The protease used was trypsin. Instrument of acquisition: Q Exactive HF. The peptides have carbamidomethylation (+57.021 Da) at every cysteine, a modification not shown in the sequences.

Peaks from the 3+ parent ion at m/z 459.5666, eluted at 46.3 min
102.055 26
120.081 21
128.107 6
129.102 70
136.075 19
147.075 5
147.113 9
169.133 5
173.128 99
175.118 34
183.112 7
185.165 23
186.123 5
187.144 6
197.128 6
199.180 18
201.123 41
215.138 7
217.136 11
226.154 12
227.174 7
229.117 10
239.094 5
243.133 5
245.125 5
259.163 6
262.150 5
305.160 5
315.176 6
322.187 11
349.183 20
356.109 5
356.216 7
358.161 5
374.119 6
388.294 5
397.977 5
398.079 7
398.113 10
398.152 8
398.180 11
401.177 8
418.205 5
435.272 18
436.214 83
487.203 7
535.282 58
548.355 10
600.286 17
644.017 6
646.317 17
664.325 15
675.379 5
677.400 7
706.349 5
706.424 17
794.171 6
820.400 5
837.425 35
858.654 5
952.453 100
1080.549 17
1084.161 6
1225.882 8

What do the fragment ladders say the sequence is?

The precursor at m/z 459.5666, charge 3+, has a neutral mass of 1375.678 Da.

Start at 19.018 (water plus a proton) and follow the y series from the C-terminus:
y1 175.118: +156.100 = R
y2 262.150: +87.032 = S
y3 349.183: +87.033 = S
y4 436.214: +87.031 = S
y5 535.282: +99.068 = V
y6 664.325: +129.043 = E
Step from the last y ion to MH+: 712.36 = an unresolved gap

For the b series, read from the N-terminus and start from a proton (1.007):
b2 227.174: +226.167 = perhaps L/I + L/I
b3 356.216: +129.042 = E
b5 600.286: +244.070 = possibly D + E, or M(+15.99) + P (order not shown)

Joining the ladders at b 600.286 and y 664.325: 113.08 = L/I

What the steps support is [226.167 Da]E[244.070 Da]LEVSSSR; they leave the rest open. I and L are not distinguished.

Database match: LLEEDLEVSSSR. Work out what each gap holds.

226.167: LL, 226.168 by calculation
244.070: ED, 244.070 by calculation
Total: 1375.683 Da calculated, 1375.678 Da from the precursor.

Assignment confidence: 99%
Fragment matches: 175.118 [y1], 262.150 [y2], 349.183 [y3], 436.214 [y4], 535.282 [y5], 664.325 [y6], 227.174 [b2], 356.216 [b3], 600.286 [b5], 245.125 [y2-NH3], 418.205 [y4-H2O], 646.317 [y6-H2O], 199.180 [a2], 356.109 [internal-EED-H2O], 358.161 [internal-EDL], 374.119 [internal-EED], 487.203 [internal-LEED], 102.055 [imm(E)]
Likely co-fragmented peptide: SIPKDCELIFR, 3+, precursor 459.91. Ions: 201.123 [b2], 322.187 [y2], 435.272 [y3], 548.355 [y4], 677.400 [y5], 837.425 [y6], 952.453 [y7], 1080.549 [y8]